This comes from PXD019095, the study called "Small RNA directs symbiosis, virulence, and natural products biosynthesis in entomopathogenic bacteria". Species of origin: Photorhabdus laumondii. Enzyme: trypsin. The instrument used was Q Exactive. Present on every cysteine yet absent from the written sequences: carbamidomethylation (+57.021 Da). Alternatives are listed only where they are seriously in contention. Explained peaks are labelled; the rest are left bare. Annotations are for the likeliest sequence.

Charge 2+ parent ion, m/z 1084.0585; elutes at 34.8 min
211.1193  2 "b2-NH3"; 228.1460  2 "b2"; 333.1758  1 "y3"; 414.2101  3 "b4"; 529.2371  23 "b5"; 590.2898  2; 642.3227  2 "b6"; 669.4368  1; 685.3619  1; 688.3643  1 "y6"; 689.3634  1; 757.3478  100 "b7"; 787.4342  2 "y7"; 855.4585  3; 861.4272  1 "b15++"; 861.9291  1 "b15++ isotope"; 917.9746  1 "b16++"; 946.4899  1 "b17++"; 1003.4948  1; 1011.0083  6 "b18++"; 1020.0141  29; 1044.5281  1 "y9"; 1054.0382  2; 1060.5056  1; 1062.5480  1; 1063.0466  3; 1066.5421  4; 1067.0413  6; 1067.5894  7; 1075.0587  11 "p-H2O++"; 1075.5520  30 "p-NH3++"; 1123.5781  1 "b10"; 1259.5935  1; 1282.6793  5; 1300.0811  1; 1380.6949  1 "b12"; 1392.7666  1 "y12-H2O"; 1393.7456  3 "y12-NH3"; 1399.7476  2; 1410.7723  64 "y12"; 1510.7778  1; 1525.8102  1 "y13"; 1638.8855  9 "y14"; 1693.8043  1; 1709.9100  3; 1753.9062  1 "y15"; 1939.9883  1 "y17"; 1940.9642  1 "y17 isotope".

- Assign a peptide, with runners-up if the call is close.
  ARGEDIDPLRQEVNQLGEK
Conf.: 0.99

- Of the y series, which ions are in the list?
  y3, y6, y7, y9, y12, y13, y14, y15 and y17.